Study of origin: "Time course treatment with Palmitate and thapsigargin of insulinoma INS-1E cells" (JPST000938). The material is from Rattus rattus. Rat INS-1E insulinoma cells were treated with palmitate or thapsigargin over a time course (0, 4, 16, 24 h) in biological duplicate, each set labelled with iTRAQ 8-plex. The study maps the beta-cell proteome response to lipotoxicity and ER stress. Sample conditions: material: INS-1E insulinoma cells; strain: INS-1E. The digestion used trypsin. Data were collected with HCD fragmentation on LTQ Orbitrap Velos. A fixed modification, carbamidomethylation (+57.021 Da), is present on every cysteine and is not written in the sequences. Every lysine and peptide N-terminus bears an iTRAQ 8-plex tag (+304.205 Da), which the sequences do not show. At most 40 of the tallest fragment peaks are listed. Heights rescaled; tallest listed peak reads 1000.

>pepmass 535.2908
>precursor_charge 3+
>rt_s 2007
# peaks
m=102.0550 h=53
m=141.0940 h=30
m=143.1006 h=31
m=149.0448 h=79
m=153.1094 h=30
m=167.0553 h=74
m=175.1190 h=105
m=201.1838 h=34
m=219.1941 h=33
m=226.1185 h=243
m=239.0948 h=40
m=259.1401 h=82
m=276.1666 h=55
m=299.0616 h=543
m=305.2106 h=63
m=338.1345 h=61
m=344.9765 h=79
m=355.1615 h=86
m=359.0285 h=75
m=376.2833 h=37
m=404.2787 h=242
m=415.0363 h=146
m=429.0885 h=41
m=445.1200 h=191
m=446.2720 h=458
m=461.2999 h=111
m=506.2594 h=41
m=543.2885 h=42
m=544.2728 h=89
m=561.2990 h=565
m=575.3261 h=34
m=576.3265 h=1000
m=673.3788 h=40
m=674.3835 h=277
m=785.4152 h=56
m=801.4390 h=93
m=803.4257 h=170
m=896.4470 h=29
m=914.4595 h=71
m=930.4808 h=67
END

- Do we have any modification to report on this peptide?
  Reportable modification: yes; deamidation on N8.

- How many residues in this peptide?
  The peptide has 12 residues.

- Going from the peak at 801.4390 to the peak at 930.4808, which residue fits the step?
  Peak-to-peak difference 129.0418; matches glutamate (E), residue mass 129.0426.

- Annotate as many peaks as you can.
  y1 at 175.1190; y2 at 276.1666; y4 at 446.2720; y5 at 561.2990; y6 at 674.3835; y7 at 803.4257; b1 at 404.2787; b2 at 461.2999; b3 at 576.3265; b4 at 673.3788; b5 at 801.4390; b6 at 930.4808; y2-NH3 at 259.1401; y5-H2O at 543.2885; y5-NH3 at 544.2728; y7-H2O at 785.4152; y8-NH3 at 914.4595; y9-NH3²⁺ at 506.2594; a1 at 376.2833; internal PQ at 226.1185; internal PQE at 355.1615; E immonium at 102.0550; tag ion at 305.2106

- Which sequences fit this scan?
  VGDPQELN[Deamidated]GITR (99%)

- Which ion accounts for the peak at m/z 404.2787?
  The signal at m/z 404.2787 corresponds to b1, namely the first residue (V), charge 1+.